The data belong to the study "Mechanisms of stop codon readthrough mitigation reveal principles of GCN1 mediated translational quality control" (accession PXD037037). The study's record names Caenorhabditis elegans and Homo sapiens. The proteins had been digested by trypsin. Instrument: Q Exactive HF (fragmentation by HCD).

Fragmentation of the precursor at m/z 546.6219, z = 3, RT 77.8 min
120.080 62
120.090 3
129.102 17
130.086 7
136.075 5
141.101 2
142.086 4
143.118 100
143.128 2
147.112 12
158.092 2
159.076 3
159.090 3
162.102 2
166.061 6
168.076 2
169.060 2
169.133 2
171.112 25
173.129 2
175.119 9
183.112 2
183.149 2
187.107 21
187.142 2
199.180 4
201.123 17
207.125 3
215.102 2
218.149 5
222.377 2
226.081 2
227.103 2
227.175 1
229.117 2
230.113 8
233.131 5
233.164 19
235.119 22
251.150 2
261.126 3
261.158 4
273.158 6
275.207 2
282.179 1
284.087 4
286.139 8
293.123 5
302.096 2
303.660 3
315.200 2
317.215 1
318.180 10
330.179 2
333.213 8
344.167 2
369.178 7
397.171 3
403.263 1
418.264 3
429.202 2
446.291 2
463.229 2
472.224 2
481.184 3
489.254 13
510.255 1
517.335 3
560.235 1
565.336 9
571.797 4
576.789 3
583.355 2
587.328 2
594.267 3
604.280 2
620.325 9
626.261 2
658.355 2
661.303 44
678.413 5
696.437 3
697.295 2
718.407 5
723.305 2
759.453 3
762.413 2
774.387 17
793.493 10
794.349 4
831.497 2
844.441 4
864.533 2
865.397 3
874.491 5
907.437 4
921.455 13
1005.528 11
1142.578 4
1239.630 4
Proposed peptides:
1. AVDIPHMDIEALK[Carboxymethyl]K (confidence 75%)
Measured neutral mass: 1636.844 Da
Peak identities:
ion	m/z
y1-H2O	129.102
y1-NH3	130.086
a2	143.118
y1	147.112
b2	171.112
b3	286.139
y2-H2O	315.200
y2	333.213
y3	446.291
DIPH internal	463.229
PHMD internal	481.184
y4	517.335
y9 2+	571.797
PHMDI internal	594.267
y10 2+	620.325
y6	759.453
y7	874.491
y8	1005.528
y9	1142.578
y10	1239.630